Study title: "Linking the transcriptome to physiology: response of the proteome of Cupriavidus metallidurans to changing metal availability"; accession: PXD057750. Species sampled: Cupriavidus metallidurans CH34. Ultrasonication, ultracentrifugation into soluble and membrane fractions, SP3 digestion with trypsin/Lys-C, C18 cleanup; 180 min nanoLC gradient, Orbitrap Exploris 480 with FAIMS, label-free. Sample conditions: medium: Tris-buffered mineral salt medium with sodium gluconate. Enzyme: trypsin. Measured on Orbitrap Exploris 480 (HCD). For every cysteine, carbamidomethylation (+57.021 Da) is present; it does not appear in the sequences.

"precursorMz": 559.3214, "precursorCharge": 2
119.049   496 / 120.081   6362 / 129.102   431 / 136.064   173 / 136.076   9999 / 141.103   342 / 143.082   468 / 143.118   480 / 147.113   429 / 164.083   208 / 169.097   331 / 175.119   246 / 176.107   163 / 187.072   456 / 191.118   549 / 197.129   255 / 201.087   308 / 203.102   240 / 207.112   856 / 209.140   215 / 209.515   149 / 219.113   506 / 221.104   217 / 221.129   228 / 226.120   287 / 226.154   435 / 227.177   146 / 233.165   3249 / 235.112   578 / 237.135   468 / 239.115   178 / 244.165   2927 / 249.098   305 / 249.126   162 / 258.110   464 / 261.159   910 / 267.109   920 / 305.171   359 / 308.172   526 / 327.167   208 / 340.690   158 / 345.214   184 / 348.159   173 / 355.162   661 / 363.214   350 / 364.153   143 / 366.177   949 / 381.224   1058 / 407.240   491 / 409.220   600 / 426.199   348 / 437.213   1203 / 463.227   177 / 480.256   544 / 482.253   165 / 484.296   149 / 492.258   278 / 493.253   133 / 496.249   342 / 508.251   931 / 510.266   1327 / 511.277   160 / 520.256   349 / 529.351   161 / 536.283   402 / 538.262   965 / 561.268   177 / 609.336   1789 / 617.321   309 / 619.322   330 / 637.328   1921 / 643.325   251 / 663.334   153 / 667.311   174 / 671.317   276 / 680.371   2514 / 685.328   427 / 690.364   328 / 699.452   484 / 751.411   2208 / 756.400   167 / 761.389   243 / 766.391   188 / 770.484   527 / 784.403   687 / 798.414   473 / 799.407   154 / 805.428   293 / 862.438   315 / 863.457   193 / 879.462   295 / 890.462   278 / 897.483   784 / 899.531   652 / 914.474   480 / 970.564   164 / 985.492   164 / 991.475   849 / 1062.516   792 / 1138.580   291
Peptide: FAEAGLIQIR (90%)
Modifications: none
Chemical formula: C51H84N14O14
Bonds covered: 6 of 9
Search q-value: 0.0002
Protein: Transcriptional regulator (Crp/Fnr family) (fnrL, Q1LLR0)
Taxon: Cupriavidus metallidurans
Order not shown by the fragments: G5-L6, I7-I9
Fragment matches:
ion	m/z
y1	175.119
y4	529.351
y6	699.452
y7	770.484
y8	899.531
y9	970.564
b2	219.113
b3	348.159
a2	191.118
F immonium	120.081
Likely also present: LFTEGIHVPAGEAYAAVEHPK/4 at m/z 559.79, with y1 147.113, y2 244.165, b2 261.159, y3 381.224, y4 510.266, y5 609.336, y6 680.371, y7 751.411, b7 798.414, b8 897.483, y8 914.474